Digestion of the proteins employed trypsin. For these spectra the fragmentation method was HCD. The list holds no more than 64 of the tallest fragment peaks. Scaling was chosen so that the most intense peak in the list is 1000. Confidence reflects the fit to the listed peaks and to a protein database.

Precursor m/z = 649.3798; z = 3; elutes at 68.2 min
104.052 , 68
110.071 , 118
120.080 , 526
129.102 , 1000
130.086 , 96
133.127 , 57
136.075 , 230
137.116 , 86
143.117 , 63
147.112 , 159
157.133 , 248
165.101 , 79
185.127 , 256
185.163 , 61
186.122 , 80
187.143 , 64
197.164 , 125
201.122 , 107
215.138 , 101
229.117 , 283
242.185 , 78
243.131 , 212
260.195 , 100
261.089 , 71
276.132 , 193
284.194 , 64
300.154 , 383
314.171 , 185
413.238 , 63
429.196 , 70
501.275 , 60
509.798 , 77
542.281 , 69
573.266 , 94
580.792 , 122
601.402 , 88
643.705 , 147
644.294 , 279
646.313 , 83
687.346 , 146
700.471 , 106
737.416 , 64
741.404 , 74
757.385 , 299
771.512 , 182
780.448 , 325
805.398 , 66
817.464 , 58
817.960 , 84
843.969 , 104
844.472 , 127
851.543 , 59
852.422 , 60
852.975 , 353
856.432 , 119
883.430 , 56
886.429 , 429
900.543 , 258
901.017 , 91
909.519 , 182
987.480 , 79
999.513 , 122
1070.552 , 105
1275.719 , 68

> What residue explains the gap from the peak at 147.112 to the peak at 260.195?
A residue mass of 113.084, that of leucine or isoleucine (L/I), matches the observed gap of 113.083.

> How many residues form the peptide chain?
17 residues long.

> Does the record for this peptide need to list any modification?
Nope.

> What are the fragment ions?
147.112 (y1+), 260.195 (y2+), 601.402 (y5+), 700.471 (y6+), 771.512 (y7+), 900.543 (y8+), 1275.719 (y11+), 817.464 (y14++), 852.975 (y15++), 909.519 (y16++), 242.185 (b2+), 843.969 (b15++), 129.102 (y1-H2O+), 130.086 (y1-NH3+), 844.472 (y15-NH3++), 901.017 (y16-NH3++), 643.705 (parent-NH3+++), 300.154 (int. EAV), 314.171 (int. LEA), 413.238 (int. LEAV), 120.080 (immonium F), 817.960 (y14++ isotope)

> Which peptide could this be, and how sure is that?
* KIATEKDFLEAVNKVIK (confidence 99%)

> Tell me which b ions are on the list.
b2 and b15.